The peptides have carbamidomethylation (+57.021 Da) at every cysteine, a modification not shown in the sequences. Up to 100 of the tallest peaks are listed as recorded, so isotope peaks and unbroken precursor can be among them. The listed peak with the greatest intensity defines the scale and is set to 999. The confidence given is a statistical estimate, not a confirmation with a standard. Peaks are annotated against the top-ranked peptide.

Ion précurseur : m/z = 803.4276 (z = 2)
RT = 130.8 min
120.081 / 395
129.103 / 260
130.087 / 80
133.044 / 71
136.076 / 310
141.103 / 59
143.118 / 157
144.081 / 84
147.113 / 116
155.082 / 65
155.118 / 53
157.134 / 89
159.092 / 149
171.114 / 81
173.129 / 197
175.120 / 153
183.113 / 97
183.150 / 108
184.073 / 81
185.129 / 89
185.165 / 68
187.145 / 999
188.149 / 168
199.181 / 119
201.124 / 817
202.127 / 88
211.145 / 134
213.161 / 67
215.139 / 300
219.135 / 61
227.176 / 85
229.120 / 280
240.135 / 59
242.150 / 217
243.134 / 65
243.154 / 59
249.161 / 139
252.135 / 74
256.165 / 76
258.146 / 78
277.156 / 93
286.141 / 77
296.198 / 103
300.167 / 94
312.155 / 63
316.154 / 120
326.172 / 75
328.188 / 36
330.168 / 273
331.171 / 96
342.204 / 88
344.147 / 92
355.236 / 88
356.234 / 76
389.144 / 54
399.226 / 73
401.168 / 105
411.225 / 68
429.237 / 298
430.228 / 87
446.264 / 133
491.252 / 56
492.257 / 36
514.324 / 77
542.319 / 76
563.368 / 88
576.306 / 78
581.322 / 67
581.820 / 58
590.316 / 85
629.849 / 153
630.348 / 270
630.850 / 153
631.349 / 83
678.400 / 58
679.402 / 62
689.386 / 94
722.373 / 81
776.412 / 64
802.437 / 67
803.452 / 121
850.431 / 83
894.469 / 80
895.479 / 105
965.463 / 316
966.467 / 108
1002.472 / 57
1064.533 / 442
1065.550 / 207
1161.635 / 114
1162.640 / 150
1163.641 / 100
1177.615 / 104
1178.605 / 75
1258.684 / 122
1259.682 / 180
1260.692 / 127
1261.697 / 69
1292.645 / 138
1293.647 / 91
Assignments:
120.081  imm(F)
129.103  y1-H2O
130.087  y1-NH3
147.113  y1
173.129  a2
183.113  b2-H2O
201.124  b2
202.127  b2 iso1
258.146  y2-H2O
296.198  b3-H2O
316.154  int(SLD)
328.188  int(DIV)
342.204  int(LDI)
411.225  b4-H2O
429.237  b4
446.264  y4
514.324  a5
542.319  b5
722.373  y6
850.431  y7
965.463  y8
966.467  y8 iso1
1064.533  y9
1177.615  y10
1292.645  y11
1293.647  y11 iso1
Assignment: LSLDIVDQFEGLEK
Reliability: 0.99
Not ruled out: none
Modified residues: none
Explained intensity: 34%
Bonds covered: 9 of 13
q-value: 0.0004
Protein's organism: Nematostella vectensis
Neutral mass: 1604.841 Da
Cleavage: one end was not made by the enzyme

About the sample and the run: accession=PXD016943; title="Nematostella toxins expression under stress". Source organism: Nematostella vectensis. Sample conditions: material: whole polyps (3 females pooled); strain: North Carolina population; treatment: control (20 °C, normal conditions). Enzymatic digestion was performed using trypsin. Instrument and fragmentation method: Q Exactive, HCD.